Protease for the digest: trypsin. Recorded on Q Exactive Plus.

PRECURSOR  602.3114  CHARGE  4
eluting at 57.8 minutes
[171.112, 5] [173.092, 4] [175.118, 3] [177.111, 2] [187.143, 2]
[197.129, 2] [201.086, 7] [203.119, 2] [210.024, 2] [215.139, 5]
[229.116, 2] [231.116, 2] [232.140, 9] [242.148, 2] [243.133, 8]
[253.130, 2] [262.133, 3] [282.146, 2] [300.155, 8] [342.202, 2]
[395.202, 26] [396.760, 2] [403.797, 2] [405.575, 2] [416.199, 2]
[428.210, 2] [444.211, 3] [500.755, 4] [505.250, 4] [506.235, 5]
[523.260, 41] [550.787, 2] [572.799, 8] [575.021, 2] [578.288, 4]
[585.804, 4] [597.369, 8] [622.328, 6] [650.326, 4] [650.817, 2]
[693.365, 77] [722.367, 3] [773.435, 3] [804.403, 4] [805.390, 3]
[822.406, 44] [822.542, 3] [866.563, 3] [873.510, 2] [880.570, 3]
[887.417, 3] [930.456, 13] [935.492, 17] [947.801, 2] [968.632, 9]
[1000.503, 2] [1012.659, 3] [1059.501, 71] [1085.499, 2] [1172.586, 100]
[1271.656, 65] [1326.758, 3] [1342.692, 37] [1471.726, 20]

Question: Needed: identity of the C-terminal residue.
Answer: Arginine, symbol R.

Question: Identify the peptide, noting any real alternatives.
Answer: TAPHGHVMVELVAELEGIQYGR [99%]

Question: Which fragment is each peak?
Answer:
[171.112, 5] [VA internal] [173.092, 4] [b2] [175.118, 3] [y1] [177.111, 2] [?] [187.143, 2] [?]
[197.129, 2] [?] [201.086, 7] [AE internal] [203.119, 2] [VM-CO internal] [210.024, 2] [?] [215.139, 5] [EL-CO internal]
[229.116, 2] [VE internal] [231.116, 2] [VM internal] [232.140, 9] [y2] [242.148, 2] [a3] [243.133, 8] [EL internal]
[253.130, 2] [?] [262.133, 3] [y4 2+] [282.146, 2] [VAE-H2O internal] [300.155, 8] [VAE internal] [342.202, 2] [VEL internal]
[395.202, 26] [y3] [396.760, 2] [?] [403.797, 2] [?] [405.575, 2] [?] [416.199, 2] [b8 2+]
[428.210, 2] [EGIQ internal] [444.211, 3] [?] [500.755, 4] [?] [505.250, 4] [y4-H2O] [506.235, 5] [y4-NH3]
[523.260, 41] [y4] [550.787, 2] [?] [572.799, 8] [?] [575.021, 2] [?] [578.288, 4] [?]
[585.804, 4] [?] [597.369, 8] [?] [622.328, 6] [?] [650.326, 4] [?] [650.817, 2] [?]
[693.365, 77] [y6] [722.367, 3] [?] [773.435, 3] [?] [804.403, 4] [y7-H2O] [805.390, 3] [?]
[822.406, 44] [y7] [822.542, 3] [?] [866.563, 3] [?] [873.510, 2] [?] [880.570, 3] [?]
[887.417, 3] [?] [930.456, 13] [b9] [935.492, 17] [y8] [947.801, 2] [?] [968.632, 9] [?]
[1000.503, 2] [y18 2+] [1012.659, 3] [?] [1059.501, 71] [b10] [1085.499, 2] [?] [1172.586, 100] [b11]
[1271.656, 65] [b12] [1326.758, 3] [?] [1342.692, 37] [b13] [1471.726, 20] [b14]

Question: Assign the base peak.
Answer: You are looking at b11 at m/z 1172.586, which corresponds to the first 11 residues (TAPHGHVMVEL), charge 1+.

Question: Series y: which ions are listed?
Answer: y1, y2, y3, y4, y6, y7, y8 and y18.

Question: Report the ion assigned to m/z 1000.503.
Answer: The peak at m/z 1000.503 comes from y18 2+, that is, the last 18 residues (GHVMVELVAELEGIQYGR), charge 2+.